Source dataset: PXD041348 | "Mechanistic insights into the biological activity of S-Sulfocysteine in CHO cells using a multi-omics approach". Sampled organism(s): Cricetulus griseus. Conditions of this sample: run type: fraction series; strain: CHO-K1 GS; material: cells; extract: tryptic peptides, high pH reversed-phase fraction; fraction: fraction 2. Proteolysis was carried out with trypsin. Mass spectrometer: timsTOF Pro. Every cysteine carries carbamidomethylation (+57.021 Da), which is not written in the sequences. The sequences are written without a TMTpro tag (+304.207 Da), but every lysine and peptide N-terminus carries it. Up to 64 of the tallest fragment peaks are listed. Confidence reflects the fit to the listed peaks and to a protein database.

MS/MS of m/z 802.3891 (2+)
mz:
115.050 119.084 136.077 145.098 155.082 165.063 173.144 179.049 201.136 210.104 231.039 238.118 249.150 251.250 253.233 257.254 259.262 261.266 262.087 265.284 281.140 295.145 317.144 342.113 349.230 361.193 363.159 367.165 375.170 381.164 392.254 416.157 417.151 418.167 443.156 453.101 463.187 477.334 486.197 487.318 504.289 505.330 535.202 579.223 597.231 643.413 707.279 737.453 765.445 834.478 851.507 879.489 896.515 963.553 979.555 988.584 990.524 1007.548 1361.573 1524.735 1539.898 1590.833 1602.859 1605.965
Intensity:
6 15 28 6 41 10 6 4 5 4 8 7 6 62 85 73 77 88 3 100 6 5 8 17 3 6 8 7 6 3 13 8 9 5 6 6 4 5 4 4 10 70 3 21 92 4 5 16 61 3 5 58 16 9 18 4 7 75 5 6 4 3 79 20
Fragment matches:
mz,ion
342.113,y2
443.156,y3
597.231,y5
505.330,b2
765.445,b4
879.489,b5
1007.548,b6
579.223,y5-H2O
707.279,y6-H2O
487.318,b2-H2O
990.524,b6-NH3
477.334,a2
737.453,a4
979.555,a6
416.157,internal-PGTC
136.077,imm Y
Candidate sequences:
  SLPYNQPGTCY (high)
Theoretical neutral mass: 1602.7673 Da
Error: -2.3 ppm
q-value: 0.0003
Protein's organism: Cricetulus griseus
Precursor neutral mass: 1602.764 Da
Termini: one end was not made by the enzyme
Residues whose order the peaks leave open: S1-L2, P3-Y4, P7-G8, C10-Y11